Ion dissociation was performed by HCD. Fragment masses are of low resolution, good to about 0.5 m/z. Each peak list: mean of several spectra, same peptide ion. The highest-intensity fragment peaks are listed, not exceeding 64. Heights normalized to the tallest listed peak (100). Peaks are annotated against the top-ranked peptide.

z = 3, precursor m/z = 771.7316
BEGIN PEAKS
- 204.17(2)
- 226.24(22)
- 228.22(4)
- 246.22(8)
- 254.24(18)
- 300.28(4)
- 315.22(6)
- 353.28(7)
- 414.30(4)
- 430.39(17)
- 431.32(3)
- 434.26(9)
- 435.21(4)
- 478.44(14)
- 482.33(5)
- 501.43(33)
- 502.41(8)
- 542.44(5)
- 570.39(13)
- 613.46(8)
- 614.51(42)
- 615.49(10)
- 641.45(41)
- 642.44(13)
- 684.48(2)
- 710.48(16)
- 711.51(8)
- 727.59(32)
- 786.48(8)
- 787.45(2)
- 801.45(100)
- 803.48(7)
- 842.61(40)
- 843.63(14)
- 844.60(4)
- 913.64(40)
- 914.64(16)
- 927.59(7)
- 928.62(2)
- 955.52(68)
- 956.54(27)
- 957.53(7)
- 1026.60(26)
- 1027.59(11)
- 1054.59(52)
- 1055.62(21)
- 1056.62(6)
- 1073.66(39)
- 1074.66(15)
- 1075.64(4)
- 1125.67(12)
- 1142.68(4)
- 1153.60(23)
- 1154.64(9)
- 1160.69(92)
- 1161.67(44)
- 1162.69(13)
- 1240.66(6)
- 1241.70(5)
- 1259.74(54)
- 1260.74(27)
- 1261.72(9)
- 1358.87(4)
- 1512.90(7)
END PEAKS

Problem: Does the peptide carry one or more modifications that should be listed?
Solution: Yes. Modification(s): carbamidomethylation on C7 and carbamidomethylation on C13.

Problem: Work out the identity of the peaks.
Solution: 228.22 is y2-H2O | 246.22 is y2 | 254.24 is b2-NH3 | 300.28 is y3-NH3 | 353.28 is b3-NH3 | 430.39 is y4 | 431.32 is y4 13C | 478.44 is b9 2+ | 482.33 is b4-NH3 | 501.43 is y5 | 502.41 is y5 13C | 542.44 is a5 | 570.39 is b5 | 613.46 is a6 | 614.51 is y6 | 615.49 is y6 13C | 641.45 is b6 | 642.44 is b6 13C | 710.48 is y7-NH3 | 711.51 is y7-NH3 13C | 727.59 is y7 | 801.45 is b7 | 842.61 is y8 | 843.63 is y8 13C | 913.64 is y9 | 914.64 is y9 13C | 927.59 is a9 | 955.52 is b9 | 956.54 is b9 13C | 1026.60 is a10 | 1054.59 is b10 | 1073.66 is y10 | 1074.66 is y10 13C | 1125.67 is a11 | 1142.68 is y11-H2O | 1153.60 is b11 | 1154.64 is b11 13C | 1160.69 is y11 | 1161.67 is y11 13C | 1240.66 is b12 | 1259.74 is y12 | 1260.74 is y12 13C | 1358.87 is y13 | 1512.90 is y15

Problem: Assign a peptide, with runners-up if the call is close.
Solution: RNVEAAC[Carbamidomethyl]PGVVSC[Carbamidomethyl]ADILALAAR, probability 99%

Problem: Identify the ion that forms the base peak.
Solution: At m/z 801.45 the ion is b7, which denotes the first 7 residues (RNVEAAC), charge 1+.

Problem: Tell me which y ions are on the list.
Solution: y2, y4, y5, y6, y7, y8, y9, y10, y11, y12, y13 and y15.

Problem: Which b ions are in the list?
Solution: b5, b6, b7, b9, b10, b11 and b12.

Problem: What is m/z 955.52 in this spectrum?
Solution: At m/z 955.52: b9, corresponding to the first 9 residues (RNVEAACPG), charge 1+.